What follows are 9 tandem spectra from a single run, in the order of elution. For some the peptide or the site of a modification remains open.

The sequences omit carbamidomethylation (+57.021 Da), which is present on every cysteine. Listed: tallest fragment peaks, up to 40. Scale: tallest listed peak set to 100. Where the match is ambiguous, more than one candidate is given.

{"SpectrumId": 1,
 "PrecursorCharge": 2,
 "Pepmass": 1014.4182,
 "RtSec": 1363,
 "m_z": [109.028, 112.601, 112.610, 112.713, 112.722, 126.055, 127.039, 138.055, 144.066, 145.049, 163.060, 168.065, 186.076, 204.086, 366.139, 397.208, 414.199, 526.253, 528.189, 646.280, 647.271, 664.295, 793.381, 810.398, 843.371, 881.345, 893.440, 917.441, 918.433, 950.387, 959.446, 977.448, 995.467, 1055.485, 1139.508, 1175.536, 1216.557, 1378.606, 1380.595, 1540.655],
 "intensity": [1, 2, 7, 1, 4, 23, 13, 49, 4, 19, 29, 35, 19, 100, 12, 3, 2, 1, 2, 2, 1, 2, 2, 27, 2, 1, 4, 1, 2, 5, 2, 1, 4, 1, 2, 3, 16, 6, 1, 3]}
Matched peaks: nothing assigned
Putative peptide: no peptide assigned

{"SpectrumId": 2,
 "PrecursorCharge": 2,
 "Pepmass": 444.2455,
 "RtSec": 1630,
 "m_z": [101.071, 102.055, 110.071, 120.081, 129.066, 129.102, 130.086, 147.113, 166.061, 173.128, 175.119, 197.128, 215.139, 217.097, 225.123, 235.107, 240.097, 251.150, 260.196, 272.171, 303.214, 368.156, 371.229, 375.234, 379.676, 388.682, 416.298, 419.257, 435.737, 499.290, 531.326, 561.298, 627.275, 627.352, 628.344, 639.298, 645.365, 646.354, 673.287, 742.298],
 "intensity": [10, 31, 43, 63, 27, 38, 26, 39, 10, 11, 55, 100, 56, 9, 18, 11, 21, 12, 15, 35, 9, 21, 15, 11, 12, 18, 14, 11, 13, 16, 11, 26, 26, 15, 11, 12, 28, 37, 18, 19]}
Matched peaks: 147.113 is y(1) +K, 260.196 is y(2) +I, 645.365 is y(5) +EQQ, 129.102 is y(1)-H2O, 130.086 is y(1)-NH3, 371.229 is y(3)-NH3, 499.290 is y(4)-NH3, 627.352 is y(5)-H2O, 225.123 is b(2)-H2O, 102.055 is a(1), 215.139 is a(2), 435.737 is precursor-NH3^2, 101.071 is imm Q
Putative peptide: EIEQQIK
Estimated confidence: 45%
Other candidates: ELEQQLK (confidence 20%); ELQEQLK (confidence 5%); anything else (confidence 30%)

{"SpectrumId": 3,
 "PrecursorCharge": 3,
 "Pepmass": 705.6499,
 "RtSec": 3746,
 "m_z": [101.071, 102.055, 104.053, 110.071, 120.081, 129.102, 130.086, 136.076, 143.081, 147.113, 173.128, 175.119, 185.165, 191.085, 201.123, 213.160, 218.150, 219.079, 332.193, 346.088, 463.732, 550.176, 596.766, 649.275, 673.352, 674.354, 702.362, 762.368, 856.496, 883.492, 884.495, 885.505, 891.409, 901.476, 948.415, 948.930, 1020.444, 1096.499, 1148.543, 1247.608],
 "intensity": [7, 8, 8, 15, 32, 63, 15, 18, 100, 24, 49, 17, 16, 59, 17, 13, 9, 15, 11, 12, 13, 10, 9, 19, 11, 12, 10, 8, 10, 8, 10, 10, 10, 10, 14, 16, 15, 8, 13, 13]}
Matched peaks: nothing assigned
Putative peptide: unassigned

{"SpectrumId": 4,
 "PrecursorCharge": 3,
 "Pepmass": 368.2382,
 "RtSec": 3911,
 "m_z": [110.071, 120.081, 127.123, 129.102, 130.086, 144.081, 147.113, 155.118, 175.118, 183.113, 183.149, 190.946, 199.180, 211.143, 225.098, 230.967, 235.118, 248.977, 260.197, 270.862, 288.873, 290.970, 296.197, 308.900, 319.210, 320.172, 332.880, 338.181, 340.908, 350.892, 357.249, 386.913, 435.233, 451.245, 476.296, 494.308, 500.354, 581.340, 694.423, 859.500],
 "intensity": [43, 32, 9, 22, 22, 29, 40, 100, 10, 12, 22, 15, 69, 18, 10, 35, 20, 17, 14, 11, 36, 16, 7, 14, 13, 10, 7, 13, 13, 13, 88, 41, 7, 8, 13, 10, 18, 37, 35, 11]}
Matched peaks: nothing assigned
Putative peptide: no peptide assigned

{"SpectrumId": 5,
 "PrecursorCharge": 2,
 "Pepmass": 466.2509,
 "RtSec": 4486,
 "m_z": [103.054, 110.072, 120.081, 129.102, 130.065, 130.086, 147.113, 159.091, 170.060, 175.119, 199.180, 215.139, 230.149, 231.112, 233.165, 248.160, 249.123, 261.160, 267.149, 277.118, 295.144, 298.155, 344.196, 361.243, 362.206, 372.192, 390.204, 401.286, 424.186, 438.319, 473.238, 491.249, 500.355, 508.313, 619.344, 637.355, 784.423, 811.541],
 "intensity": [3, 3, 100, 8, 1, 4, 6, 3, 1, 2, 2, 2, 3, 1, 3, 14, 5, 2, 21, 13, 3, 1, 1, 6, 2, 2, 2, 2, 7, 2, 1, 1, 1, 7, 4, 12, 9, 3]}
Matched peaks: nothing assigned
Putative peptide: unknown

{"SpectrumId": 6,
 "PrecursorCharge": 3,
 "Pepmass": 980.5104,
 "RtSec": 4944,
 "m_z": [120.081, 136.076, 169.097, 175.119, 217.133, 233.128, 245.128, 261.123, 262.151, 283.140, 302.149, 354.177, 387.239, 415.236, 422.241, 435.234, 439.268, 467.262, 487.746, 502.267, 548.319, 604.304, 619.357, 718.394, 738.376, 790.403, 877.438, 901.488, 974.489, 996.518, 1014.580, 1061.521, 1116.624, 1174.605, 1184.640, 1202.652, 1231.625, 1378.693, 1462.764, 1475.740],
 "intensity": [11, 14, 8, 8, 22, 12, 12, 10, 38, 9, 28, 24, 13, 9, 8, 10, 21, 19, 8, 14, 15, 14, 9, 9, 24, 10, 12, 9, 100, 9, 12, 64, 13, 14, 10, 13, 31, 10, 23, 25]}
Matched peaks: nothing assigned
Putative peptide: not identified

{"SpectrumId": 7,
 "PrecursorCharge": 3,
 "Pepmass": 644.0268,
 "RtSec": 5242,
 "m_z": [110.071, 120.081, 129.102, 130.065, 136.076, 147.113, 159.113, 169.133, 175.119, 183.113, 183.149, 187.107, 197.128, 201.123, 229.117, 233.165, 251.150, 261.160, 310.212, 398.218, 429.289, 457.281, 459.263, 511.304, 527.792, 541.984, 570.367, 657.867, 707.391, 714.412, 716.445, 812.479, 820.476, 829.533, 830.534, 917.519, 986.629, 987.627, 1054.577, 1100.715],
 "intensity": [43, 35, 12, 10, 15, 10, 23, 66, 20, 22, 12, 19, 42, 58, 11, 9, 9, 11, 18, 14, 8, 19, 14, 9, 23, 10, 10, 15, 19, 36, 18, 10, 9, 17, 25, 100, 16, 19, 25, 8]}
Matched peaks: nothing assigned
Putative peptide: no reliable match

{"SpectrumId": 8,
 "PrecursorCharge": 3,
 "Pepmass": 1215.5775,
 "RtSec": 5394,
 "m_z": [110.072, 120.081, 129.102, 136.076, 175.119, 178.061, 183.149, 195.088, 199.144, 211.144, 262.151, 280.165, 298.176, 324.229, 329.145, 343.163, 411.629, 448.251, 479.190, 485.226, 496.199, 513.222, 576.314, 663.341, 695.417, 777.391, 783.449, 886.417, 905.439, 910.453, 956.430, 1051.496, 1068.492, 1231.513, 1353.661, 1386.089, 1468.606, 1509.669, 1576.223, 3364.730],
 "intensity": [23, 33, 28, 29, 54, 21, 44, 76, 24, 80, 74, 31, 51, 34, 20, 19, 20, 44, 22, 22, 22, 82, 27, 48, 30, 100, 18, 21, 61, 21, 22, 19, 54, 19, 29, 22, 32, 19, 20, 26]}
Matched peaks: nothing assigned
Putative peptide: no confident match

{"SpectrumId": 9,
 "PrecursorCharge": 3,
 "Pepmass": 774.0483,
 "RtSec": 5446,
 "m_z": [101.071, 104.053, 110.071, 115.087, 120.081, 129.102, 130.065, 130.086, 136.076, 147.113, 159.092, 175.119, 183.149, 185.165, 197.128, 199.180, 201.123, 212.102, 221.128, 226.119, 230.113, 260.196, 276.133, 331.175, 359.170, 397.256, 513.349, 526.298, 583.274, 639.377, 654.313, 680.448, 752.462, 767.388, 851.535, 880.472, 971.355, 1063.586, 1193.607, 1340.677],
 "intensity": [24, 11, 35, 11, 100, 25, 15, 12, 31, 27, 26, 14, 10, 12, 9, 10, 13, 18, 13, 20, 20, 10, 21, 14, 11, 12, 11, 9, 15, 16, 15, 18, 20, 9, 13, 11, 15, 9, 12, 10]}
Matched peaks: nothing assigned
Putative peptide: no reliable match

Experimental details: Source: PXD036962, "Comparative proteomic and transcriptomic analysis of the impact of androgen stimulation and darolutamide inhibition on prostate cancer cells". Sampled organism(s): Homo sapiens. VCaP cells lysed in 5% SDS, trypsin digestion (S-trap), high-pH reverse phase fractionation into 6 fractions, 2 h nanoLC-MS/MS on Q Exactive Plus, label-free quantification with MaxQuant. Recorded for this sample: strain: VCaP; material: prostate cancer cell line. Proteins were digested with trypsin. The fragmentation method was HCD, and the measurements were made on Q Exactive Plus.